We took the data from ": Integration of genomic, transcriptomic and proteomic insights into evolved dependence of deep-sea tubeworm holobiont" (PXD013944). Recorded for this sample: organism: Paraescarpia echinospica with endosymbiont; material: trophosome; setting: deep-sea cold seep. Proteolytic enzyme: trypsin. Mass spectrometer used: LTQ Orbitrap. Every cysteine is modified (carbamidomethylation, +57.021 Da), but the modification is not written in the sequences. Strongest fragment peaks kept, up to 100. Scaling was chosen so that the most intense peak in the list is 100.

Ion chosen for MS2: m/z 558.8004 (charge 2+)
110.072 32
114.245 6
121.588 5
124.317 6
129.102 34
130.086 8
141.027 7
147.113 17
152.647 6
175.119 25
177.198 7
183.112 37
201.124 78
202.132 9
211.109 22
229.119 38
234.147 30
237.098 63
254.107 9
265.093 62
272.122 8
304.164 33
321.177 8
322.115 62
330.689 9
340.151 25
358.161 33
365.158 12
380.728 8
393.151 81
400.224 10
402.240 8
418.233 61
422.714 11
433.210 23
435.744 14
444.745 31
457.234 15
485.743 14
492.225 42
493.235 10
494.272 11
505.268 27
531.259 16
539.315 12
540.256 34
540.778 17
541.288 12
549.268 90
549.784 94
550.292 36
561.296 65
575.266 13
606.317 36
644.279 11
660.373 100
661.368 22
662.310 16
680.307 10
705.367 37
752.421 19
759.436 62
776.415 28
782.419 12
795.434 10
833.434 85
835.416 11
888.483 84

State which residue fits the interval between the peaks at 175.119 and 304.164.
Peak-to-peak difference 129.045; matches glutamate (E), residue mass 129.043.

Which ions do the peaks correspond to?
* 175.119 = y1
* 304.164 = y2
* 433.210 = y3
* 561.296 = y4
* 660.373 = y5
* 330.689 = y5++
* 759.436 = y6
* 888.483 = y7
* 444.745 = y7++
* 494.272 = y8++
* 229.119 = b2
* 358.161 = b3
* 457.234 = b4
* 435.744 = y7-H2O++
* 211.109 = b2-H2O
* 340.151 = b3-H2O
* 795.434 = b7-H2O
* 201.124 = a2
* 549.784 = parent-H2O++
* 550.292 = parent-NH3++

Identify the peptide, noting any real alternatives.
EVEVVKEER
Chance of being right: 0.99

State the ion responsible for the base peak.
m/z 660.373: y5, the last 5 residues (VKEER), charge 1+.

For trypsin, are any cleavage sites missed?
Missed cleavages: 1; C-terminal to K6.